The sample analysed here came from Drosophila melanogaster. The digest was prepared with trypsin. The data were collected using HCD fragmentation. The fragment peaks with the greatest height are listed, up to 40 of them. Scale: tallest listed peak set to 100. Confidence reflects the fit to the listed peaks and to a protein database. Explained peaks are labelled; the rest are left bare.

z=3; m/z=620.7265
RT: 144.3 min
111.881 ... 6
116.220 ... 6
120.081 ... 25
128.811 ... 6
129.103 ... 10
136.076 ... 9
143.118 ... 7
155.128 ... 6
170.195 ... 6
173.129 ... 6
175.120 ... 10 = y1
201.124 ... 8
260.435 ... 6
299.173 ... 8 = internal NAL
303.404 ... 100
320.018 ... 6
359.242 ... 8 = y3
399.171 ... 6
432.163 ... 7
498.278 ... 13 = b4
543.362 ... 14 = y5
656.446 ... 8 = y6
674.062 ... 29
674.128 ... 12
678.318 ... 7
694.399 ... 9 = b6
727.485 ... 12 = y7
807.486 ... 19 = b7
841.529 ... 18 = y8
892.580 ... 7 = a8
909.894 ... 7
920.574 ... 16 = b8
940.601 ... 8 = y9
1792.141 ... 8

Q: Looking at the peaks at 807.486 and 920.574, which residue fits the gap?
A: A difference of 113.088 is observed; it matches leucine or isoleucine (L/I), residue mass 113.084.

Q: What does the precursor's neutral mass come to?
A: It comes to 1859.158 Da, via (m/z − 1.00728) × 3.

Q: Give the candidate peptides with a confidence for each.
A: RNINPVLLVNALALAIR (prob. 99%)

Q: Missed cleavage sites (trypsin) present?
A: The chain stayed uncut after R1, which makes 1.

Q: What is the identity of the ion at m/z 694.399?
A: m/z 694.399 is due to b6, that is, the first 6 residues (RNINPV), charge 1+.